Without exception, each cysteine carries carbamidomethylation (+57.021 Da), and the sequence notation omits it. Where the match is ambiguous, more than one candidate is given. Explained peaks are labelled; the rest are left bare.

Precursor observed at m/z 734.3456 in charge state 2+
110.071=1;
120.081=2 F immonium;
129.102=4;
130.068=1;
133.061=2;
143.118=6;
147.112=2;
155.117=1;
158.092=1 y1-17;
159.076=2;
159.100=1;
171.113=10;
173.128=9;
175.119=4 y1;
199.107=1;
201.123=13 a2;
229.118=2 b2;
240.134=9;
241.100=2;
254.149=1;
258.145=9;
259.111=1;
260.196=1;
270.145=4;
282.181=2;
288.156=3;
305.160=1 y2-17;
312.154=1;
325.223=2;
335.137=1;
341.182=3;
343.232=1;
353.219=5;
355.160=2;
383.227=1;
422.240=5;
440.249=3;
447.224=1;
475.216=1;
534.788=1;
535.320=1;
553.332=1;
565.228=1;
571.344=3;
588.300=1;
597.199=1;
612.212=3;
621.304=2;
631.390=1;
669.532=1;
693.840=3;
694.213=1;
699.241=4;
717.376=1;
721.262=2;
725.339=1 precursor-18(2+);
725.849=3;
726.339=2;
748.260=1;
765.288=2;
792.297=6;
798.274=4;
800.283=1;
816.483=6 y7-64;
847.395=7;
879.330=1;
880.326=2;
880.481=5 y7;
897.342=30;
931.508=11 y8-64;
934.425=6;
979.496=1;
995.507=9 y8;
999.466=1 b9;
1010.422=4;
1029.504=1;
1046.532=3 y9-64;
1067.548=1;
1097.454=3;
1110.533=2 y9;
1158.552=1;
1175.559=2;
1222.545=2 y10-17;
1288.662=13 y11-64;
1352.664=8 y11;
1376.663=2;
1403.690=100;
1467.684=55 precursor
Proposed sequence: DIEDDRLAAM(+15.99)FR, probability 0.70 / another sequence or form, probability 0.30
Neutral mass: 1466.677 Da

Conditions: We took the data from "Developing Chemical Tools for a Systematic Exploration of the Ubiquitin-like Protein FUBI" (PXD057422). Origin (species): Homo sapiens. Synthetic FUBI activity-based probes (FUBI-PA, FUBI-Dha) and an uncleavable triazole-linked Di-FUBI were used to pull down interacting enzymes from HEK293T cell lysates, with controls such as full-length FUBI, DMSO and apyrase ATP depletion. The sample: strain: HEK293T; material: cell lysate pulldown; extract: neutravidin affinity pulldown. The digestion used trypsin. The peptides were measured on Orbitrap Exploris 480. Multiply charged fragments may be listed at their singly charged m/z, since the data were charge-deconvoluted.